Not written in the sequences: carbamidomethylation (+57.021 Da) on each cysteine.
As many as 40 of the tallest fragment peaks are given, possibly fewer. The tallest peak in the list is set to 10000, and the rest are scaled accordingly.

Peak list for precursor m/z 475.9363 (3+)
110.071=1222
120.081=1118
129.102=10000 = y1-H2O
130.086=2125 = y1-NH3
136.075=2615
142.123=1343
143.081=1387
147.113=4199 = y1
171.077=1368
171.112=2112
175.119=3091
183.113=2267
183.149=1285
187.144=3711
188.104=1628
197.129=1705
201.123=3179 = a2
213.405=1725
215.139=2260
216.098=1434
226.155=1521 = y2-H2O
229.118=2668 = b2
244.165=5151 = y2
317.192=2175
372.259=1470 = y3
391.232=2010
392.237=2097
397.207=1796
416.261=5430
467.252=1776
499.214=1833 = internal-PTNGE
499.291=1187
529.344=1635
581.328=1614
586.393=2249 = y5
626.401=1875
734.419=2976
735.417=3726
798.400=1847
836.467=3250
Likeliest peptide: IDPTNGEITLKPK (prob. 90%)
Modified residues: none
Chemical formula: C63H108N16O21
Intensity explained: 35%
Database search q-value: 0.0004
Measured neutral mass: 1424.787 Da
Probable co-eluting peptide: AGLKEPSDPLVAAR/3 at m/z 475.27, with y1 175.12, y3 317.19, y4 416.26, b5 499.29, y5 529.34, y6 626.40, b8 798.40

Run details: The material is from Dreissena polymorpha. The protease here was trypsin. The spectra were recorded on Q Exactive HF.